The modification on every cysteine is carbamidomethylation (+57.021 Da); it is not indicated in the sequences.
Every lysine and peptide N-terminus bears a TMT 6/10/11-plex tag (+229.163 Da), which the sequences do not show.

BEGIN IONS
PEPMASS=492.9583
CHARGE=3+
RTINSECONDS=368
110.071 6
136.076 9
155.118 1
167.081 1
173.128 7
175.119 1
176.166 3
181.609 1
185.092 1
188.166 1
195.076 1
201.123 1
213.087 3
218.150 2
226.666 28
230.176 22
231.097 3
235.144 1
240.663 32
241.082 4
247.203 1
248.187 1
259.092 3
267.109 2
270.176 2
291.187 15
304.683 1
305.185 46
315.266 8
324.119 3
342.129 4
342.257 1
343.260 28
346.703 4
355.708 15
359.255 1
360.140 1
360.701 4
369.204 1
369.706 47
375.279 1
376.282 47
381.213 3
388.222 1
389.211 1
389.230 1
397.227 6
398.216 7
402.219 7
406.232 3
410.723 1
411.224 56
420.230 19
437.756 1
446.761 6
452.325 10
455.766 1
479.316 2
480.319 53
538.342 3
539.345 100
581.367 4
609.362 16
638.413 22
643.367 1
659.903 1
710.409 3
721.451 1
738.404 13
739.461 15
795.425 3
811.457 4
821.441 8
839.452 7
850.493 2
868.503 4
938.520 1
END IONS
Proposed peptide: LHEETVYK
Estimated confidence: almost certain, 99%
Mods: only the fixed ones
Elemental formula: C62[13C]8H111N13[15N]2O19
Backbone bonds with an ion: 7 of 7
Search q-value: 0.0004
From protein: Acid stress chaperone HdeB (hdeB, P0AET2)
Position in protein: 58-65
Taxon: Escherichia coli
Order not fixed by the main ion series: none
Peaks accounted for: y2 = 539.345; b5-18(2+) = 411.224; b2 = 480.319; b4(2+) = 369.706; y1 = 376.282; b3(2+) = 305.185; b2(2+) = 240.663; b1 = 343.260; y3 = 638.413; b5(2+) = 420.230; b3 = 609.362; y4 = 739.461; b4 = 738.404; a2 = 452.325; imm. Y = 136.076; b5-18 = 821.441; a1 = 315.266; b5 = 839.452; internal TV-28 = 173.128; imm. H = 110.071; b4-18(2+) = 360.701; a5 = 811.457; a3 = 581.367; y5 = 868.503; internal ET-18 = 213.087; a4 = 710.409; internal ET = 231.097; y5-18 = 850.493; y2(2+) = 270.176; internal TV = 201.123; b6 = 938.520; y1-17 = 359.255; y4-18 = 721.451

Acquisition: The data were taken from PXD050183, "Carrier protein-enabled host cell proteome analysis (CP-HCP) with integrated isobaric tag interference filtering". The sample was sourced from Escherichia coli. The study tests how a high-abundance recombinant protein (BSA) interferes with quantification of E. coli host cell proteins in TMT-multiplexed carrier-proteome experiments. It compares MS2 and MS3 (SPS with real-time search) acquisition methods and introduces an interference detection channel to flag co-isolation and co-fragmentation. Conditions of this sample: strain: DH5-alpha; material: cell lysate digest; medium: LB broth. Digestion protease: trypsin. Instrument and fragmentation method: Orbitrap Fusion, HCD.